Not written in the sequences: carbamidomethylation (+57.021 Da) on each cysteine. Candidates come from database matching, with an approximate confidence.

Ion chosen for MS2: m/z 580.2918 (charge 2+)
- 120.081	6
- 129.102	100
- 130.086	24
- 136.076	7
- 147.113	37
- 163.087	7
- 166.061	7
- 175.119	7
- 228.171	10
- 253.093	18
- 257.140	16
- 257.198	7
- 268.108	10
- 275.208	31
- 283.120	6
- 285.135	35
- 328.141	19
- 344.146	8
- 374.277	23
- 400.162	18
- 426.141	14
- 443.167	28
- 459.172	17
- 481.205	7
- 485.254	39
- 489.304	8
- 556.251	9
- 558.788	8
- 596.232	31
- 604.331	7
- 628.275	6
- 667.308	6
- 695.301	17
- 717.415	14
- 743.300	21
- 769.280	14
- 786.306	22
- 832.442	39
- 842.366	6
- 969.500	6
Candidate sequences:
  [Carbamyl]-FHDIDDVKK (almost certain, 99%)
PTMs: carbamylation on the N-terminus
Calculated mass: 1158.5669 Da
Explained intensity: 68%
Cleavages seen: 8 of 8
Protein's organism: Homo sapiens
Measured neutral mass: 1158.569 Da
Order not shown by the fragments: none
What each peak is:
- 120.081	6 (immonium F)
- 129.102	100 (y1-H2O)
- 130.086	24 (y1-NH3)
- 136.076	7 (none)
- 147.113	37 (y1)
- 163.087	7 (a1)
- 166.061	7 (none)
- 175.119	7 (none)
- 228.171	10 (VK internal)
- 253.093	18 (HD internal)
- 257.140	16 (none)
- 257.198	7 (y2-H2O)
- 268.108	10 (none)
- 275.208	31 (y2)
- 283.120	6 (none)
- 285.135	35 (none)
- 328.141	19 (b2)
- 344.146	8 (DID internal)
- 374.277	23 (y3)
- 400.162	18 (none)
- 426.141	14 (none)
- 443.167	28 (b3)
- 459.172	17 (DIDD internal)
- 481.205	7 (HDID internal)
- 485.254	39 (y8^2)
- 489.304	8 (y4)
- 556.251	9 (b4)
- 558.788	8 (none)
- 596.232	31 (none)
- 604.331	7 (y5)
- 628.275	6 (none)
- 667.308	6 (none)
- 695.301	17 (none)
- 717.415	14 (y6)
- 743.300	21 (none)
- 769.280	14 (none)
- 786.306	22 (b6)
- 832.442	39 (y7)
- 842.366	6 (none)
- 969.500	6 (y8)

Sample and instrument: The sample was taken from Homo sapiens. Conditions of this sample: clinical group: histologically normal; time: adult; material: CD4+ T cells; extract: basic reversed-phase peptide fractionation; method: basic reversed-phase fractionation, LTQ Orbitrap Elite; fraction: 23. The digesting enzyme was trypsin. How were the ions fragmented? By HCD.